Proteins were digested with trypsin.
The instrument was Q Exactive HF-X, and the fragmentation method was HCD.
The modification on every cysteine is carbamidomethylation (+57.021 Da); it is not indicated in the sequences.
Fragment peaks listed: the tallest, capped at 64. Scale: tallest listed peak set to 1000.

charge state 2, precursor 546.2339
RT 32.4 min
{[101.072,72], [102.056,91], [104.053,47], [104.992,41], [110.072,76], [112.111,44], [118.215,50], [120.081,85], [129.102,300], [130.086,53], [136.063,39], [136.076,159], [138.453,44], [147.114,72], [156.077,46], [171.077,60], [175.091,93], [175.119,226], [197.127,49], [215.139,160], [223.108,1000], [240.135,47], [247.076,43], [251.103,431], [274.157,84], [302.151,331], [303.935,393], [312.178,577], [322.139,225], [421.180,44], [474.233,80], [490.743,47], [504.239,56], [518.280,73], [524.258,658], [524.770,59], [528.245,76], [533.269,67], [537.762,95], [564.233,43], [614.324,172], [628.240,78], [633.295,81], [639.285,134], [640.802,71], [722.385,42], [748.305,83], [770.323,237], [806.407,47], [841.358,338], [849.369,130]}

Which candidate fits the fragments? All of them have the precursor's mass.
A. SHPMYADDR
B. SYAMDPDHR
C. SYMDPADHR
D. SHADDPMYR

Chosen: B (SYAMDPDHR). Matched fragment ions of the b and y series: 3 for A, 9 for B, 5 for C and 1 for D.

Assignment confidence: high, 99%
Fragment ions:
104.05 → M immonium
110.07 → H immonium
136.08 → Y immonium
175.12 → y1
223.11 → a2
247.08 → int(MD)
251.10 → b2
312.18 → y2
322.14 → b3
421.18 → y7++
524.26 → y4
639.29 → y5
770.32 → y6
841.36 → y7